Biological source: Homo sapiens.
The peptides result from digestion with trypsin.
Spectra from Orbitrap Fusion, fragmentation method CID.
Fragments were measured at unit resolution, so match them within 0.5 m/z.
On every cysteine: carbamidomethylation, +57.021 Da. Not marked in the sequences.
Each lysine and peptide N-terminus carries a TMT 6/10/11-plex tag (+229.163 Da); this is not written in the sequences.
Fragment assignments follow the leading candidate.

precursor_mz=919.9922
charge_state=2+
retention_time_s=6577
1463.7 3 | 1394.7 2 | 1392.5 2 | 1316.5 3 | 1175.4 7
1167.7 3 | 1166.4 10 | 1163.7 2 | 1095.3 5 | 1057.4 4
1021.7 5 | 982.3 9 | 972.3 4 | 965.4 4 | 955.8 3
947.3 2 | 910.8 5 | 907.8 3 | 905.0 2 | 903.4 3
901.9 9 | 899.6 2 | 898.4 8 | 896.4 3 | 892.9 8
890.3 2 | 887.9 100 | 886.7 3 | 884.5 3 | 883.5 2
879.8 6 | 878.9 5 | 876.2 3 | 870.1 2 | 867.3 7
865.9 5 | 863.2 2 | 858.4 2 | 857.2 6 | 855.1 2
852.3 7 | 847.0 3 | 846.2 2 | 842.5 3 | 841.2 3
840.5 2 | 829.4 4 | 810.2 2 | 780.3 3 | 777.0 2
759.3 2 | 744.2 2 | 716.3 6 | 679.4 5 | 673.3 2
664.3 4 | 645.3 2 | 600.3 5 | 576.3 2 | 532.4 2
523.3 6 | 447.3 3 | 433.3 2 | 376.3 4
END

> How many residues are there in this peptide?
It contains 12 residues.

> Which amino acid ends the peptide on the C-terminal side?
K, lysine.

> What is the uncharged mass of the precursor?
In daltons, 1837.970, from (m/z − 1.00728) × 2.

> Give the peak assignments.
376.3: y_1+ +K | 447.3: y_2+ +A | 576.3: y_3+ +E | 664.3: b_4+ | 1392.5: b_10+ | 1463.7: b_11+ +A | 759.3: b_5-H2O+

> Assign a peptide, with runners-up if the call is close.
AM(ox)TDLQNMLEAK
How sure: 99%

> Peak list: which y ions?
y1, y2 and y3.